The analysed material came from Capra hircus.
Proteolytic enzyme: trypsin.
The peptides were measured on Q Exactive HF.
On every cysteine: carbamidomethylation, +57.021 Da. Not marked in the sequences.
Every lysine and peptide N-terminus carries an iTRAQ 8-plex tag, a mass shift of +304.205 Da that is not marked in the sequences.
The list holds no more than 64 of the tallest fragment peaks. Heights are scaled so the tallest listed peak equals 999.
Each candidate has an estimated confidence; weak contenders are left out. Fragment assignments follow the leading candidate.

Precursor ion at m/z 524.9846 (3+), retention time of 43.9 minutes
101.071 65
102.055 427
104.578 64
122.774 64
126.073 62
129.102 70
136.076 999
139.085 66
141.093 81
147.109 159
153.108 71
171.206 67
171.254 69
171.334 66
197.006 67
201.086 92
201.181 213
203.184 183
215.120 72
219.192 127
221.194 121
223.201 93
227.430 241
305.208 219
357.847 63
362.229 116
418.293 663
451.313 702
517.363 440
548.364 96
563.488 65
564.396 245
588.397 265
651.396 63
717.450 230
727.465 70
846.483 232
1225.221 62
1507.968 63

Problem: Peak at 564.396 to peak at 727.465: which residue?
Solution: gap=163.069; residue=tyrosine (Y); residue mass=163.063

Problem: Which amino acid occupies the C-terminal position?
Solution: Lysine, written K.

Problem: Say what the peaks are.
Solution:
- Imm-E, 102.055
- Imm-Y, 136.076
- internal AE, 201.086
- whole tag, 305.208
- b1, 418.293
- y1, 451.313
- b2, 517.363
- y2, 564.396
- b3, 588.397
- b4, 717.450
- y3, 727.465
- b5, 846.483

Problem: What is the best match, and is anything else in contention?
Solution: LVAEEYLK [99%]

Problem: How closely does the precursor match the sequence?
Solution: From the calculated m/z, 524.9867, an error of -4.1 ppm follows.

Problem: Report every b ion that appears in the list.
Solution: b1, b2, b3, b4 and b5.

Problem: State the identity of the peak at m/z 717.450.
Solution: m/z 717.450 represents b4, namely the first 4 residues (LVAE), charge 1+.